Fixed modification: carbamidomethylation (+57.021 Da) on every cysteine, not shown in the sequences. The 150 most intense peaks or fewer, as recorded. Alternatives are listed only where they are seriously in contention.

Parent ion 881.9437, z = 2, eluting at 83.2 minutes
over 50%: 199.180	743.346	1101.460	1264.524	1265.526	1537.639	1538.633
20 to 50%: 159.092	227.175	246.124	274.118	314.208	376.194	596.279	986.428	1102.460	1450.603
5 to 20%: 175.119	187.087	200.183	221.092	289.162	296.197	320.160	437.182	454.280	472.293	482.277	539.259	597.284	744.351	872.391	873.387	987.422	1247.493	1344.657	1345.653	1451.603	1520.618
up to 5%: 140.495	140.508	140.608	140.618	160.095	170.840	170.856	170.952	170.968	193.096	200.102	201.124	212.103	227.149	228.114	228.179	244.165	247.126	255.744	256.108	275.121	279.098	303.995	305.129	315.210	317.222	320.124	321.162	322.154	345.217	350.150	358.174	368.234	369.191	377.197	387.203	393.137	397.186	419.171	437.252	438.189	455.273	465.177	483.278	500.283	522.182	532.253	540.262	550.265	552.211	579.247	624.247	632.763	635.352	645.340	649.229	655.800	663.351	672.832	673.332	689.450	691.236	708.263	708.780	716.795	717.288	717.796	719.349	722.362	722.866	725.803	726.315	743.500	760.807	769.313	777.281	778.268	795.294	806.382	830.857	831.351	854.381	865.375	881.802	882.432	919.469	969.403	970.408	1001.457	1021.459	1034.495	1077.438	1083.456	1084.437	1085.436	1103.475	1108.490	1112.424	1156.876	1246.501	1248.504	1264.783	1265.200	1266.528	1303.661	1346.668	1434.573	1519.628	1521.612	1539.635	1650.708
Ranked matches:
1. GYVVPNVDLSPLCSSR (confidence 90%)
Error: +0.5 ppm
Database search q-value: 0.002
Neutral mass: 1761.873 Da
Order not fixed by the main ion series: G1-Y2, P5-V7, P11-S15
Assignments:
175.119	y1
193.096	a2
221.092	b2
320.160	b3
321.162	b3 isotope
672.832	y12++
673.332	y12++ isotope
719.349	y6
722.362	y13++
722.866	y13++ isotope
806.382	y7
919.469	y8
1034.495	y9
1344.657	y12
1345.653	y12 isotope
Probable co-eluting peptide: LISWYDNEFGYSNR [z=2] - b2 227.175, y2 289.162, b3 314.208, y3 376.194, b4 500.283, y4 539.259, y5 596.279, b5 663.351, y6 743.346, y7 872.391, y8 986.428, b8 1021.459, y9 1101.460, y10 1264.524, y11 1450.603, y12 1537.639, y13 1650.708

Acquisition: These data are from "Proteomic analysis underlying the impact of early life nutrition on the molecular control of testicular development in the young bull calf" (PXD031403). The sample is from Bos taurus. Holstein bull calves were fed a high or moderate plane of nutrition for the first 12 weeks of life. Testes parenchyma proteomes were compared to see how early life nutrition affects testicular development. Sample conditions: material: testes parenchyma. The proteins had been digested by trypsin. Acquired on Q Exactive with HCD.